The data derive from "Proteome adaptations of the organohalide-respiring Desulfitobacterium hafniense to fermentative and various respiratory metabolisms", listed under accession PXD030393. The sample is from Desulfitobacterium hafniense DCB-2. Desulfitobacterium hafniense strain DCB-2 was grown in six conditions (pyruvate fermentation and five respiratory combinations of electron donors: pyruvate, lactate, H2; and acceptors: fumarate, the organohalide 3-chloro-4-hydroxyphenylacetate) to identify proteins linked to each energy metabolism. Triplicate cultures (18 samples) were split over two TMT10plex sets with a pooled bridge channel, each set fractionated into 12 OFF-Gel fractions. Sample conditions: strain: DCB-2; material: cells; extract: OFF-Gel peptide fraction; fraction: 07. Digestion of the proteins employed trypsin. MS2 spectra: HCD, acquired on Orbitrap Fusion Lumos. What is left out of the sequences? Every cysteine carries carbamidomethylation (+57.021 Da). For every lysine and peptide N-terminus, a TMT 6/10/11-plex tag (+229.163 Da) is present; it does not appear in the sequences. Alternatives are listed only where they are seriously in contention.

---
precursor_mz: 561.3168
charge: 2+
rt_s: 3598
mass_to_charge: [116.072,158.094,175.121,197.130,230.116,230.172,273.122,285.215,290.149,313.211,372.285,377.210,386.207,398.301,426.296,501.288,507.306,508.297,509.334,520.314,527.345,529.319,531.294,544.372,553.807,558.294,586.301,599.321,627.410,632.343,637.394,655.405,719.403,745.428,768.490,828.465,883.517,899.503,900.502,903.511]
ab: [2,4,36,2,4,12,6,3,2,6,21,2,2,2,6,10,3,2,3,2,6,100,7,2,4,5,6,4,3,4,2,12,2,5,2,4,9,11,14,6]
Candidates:
* M[Oxidation]ITQIDR	firm
Mods: oxidation on M1 | Calculated monoisotopic mass: 1120.6113 Da | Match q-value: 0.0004 | Precursor neutral mass: 1120.619 Da | Order taken from the database: none
Annotated peaks: 175.121 y1, 290.149 y2, 531.294 y4, 632.343 y5, 745.428 y6, 377.210 b1, 719.403 b4, 158.094 y1-NH3, 273.122 y2-NH3, 386.207 y3-NH3, 426.296 b2-CH4SO, 527.345 b3-CH4SO, 655.405 b4-CH4SO, 768.490 b5-CH4SO, 883.517 b6-CH4SO, 529.319 parent-CH4SO(2+), 230.172 cleaved tag